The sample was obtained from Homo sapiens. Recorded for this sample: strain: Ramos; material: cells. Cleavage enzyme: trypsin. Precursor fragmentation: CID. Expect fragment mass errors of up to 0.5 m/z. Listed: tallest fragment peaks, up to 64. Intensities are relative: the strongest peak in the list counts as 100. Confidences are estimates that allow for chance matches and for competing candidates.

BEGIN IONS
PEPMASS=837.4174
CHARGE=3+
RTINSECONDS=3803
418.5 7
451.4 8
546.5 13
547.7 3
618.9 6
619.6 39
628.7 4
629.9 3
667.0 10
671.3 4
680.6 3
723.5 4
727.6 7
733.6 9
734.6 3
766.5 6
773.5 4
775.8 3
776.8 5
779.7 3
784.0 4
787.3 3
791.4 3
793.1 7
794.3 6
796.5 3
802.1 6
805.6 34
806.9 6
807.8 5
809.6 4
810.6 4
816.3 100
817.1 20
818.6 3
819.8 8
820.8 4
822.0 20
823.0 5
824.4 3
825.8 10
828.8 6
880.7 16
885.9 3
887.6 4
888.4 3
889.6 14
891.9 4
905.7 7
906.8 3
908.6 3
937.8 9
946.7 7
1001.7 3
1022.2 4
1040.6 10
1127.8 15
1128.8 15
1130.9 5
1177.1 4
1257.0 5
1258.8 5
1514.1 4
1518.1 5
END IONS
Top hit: (tmtpro)-C(cam)YVC(cam)DQQTN(deam)GVFNPAK(tmtpro), probability 80% or anything else, probability 20%
Neutral mass: 2509.230 Da
Ions assigned: y1 at 451.4, y3 at 619.6, b8^2 at 680.6, b3 at 727.6, y4 at 733.6, y4 M+1 at 734.6, b10^2 at 766.5, b11^2 at 816.3, y5 at 880.7, b4 at 887.6, b12^2 at 889.6, b13-H2O^2 at 937.8, b13^2 at 946.7, b7 at 1258.8